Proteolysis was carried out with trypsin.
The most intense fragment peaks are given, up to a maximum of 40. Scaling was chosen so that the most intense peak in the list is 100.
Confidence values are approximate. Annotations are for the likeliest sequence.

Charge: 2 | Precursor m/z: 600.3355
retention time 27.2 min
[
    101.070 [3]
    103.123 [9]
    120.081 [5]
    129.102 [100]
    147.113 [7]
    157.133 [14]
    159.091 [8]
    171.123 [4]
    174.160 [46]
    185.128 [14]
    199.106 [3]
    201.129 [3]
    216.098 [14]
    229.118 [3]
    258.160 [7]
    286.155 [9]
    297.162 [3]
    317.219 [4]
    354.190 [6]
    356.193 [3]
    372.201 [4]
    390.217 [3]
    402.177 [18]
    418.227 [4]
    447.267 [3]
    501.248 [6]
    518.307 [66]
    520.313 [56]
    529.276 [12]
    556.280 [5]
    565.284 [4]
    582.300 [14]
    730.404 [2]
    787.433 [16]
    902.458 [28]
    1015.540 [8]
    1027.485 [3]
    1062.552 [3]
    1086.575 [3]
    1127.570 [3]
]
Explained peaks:
  147.113 y1 +K
  317.219 y3 +AV
  730.404 y8
  787.433 y9 +G
  902.458 y10 +D
  1015.540 y11 +I
  1086.575 y12 +A
  185.128 b2 +LA
  129.102 y1-H2O
  157.133 a2
Possible sequences:
1. LAIDGGDGAIAVK (prob. 0.99)
Formula: C52H90N14O18; Share of listed intensity explained: 37%; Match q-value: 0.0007